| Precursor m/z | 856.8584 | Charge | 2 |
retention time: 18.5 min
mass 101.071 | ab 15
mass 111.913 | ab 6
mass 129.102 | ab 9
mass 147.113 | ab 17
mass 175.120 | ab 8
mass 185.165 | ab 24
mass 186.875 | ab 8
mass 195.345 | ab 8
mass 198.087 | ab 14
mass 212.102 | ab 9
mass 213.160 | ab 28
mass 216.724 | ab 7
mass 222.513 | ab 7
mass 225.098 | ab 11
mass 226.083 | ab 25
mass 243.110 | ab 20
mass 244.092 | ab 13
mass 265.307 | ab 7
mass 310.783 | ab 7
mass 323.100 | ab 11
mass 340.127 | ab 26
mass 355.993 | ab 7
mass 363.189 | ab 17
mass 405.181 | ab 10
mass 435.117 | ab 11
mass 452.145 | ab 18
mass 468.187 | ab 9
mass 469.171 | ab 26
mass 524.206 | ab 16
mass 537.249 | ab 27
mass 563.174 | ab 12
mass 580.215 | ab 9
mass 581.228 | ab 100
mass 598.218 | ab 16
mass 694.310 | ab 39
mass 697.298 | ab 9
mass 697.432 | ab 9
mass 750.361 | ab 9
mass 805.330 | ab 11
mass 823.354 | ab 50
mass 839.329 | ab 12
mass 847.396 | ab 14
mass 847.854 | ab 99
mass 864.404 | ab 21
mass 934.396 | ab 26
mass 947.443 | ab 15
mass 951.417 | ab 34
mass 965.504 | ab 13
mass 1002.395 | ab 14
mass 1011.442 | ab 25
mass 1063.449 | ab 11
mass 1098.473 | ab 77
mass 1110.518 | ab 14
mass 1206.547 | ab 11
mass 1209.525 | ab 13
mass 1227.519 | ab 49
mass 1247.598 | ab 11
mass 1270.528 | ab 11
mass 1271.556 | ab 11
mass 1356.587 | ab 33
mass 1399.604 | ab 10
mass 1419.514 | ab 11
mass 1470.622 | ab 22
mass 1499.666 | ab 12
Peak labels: none made
Hits: not identified
Precursor neutral mass: 1711.702 Da

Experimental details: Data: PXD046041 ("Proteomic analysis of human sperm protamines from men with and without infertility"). In terms of species, the sample is from Homo sapiens. Sample details: material: sperm; extract: acid-extracted protamines, gel bands of protamine 1 and 2. The protein sample was treated with trypsin for digestion. Tandem mass spectra were obtained on Orbitrap Fusion Lumos.